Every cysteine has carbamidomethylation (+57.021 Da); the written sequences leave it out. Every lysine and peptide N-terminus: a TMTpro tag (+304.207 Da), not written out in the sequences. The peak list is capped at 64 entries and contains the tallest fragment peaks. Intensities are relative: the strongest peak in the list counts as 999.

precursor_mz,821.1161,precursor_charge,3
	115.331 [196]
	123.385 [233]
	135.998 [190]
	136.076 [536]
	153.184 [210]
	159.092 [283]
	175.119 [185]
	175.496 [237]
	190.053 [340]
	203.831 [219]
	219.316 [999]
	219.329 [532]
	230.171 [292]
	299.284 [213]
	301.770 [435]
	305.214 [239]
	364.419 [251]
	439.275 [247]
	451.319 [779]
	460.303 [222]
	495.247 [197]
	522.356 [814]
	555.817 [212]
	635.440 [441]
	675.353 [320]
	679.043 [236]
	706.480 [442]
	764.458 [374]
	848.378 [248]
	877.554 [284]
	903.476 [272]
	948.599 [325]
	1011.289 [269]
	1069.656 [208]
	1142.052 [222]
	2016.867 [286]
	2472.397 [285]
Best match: AFIAGIADDNGYGWAIAK
Chance of being right: 90%
Mods: only the fixed ones | Monoisotopic mass: 2460.3298 Da | Intensity explained: 37% | Bonds covered: 7 of 17 | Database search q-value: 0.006
Peak identities: 451.319 y1, 522.356 y2, 635.440 y3, 706.480 y4, 764.458 b5, 877.554 b6, 948.599 b7, 136.076 imm(Y), 159.092 imm(W), 305.214 cleaved tag

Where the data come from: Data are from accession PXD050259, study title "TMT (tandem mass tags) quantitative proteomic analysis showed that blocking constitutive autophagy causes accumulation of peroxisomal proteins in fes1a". Species of origin: Arabidopsis thaliana. Conditions of this sample: material: seedlings; medium: MS solid medium. Proteolysis: trypsin. Note that the data were acquired on Q Exactive HF with HCD fragmentation.